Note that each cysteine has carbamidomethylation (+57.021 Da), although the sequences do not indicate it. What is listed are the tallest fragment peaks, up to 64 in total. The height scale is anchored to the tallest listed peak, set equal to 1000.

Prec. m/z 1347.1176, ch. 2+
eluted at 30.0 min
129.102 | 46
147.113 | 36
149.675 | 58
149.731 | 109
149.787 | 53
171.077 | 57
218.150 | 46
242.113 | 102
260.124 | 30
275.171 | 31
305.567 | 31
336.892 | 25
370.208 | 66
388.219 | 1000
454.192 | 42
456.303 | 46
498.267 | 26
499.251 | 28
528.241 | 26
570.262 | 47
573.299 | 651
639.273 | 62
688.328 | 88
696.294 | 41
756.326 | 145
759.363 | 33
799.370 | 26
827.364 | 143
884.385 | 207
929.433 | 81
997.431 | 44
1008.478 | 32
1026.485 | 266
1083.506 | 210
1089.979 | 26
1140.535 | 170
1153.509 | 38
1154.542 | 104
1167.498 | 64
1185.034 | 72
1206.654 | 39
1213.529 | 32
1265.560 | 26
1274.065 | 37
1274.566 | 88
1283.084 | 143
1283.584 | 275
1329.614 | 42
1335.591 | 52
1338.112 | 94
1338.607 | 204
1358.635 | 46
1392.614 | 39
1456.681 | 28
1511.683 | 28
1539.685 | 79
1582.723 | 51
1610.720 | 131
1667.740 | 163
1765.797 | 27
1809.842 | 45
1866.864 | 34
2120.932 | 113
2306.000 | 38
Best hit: GAP(ox)GDRGEAGP(ox)P(ox)GPAGFAGPP(ox)GADGQP(ox)GAK
Estimated confidence: medium, 75%
Runners-up: none of these [very low, 25%]
Measured neutral mass: 2692.221 Da
Peak annotations:
  388.219 y4
  573.299 y6
  1283.584 y28^2+i
  1026.485 y11
  1083.506 y12
  884.385 b10
  1338.607 precursor-NH3^2
  1140.535 y25^2
  1667.740 b19
  756.326 b8
  1283.084 y28^2
  827.364 b9
  1610.720 b18
  2120.932 b24
  1154.542 y13
  242.113 b3
  1338.112 precursor-H2O^2
  688.328 y7
  1274.566 y28-NH3^2
  929.433 y10
  1539.685 b17
  370.208 y4-H2O
  1167.498 b13
  171.077 internal P(ox)G
  1335.591 b15
  1582.723 a18
  570.262 b6
  1358.635 y15
  129.102 y1-H2O
  218.150 y2
  1809.842 y20
  997.431 b11
  454.192 internal PP(ox)GAD
  1392.614 b16
  2306.000 b26
  1153.509 b26^2
  1274.065 b29^2
  147.113 y1
  1866.864 y21
  759.363 y8
  1008.478 y11-H2O
  275.171 y3
  1511.683 a17
  499.251 y5-NH3
  799.370 a9

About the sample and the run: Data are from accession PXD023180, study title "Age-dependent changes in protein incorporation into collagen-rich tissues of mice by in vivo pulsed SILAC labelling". The origin of the sample is Mus musculus. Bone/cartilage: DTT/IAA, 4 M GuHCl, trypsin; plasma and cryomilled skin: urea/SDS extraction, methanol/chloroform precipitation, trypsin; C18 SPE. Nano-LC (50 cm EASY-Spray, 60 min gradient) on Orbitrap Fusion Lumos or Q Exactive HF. Experimental condition: treatment: pulsed SILAC heavy lysine diet. Digestion: trypsin. The peptide ions were fragmented by HCD.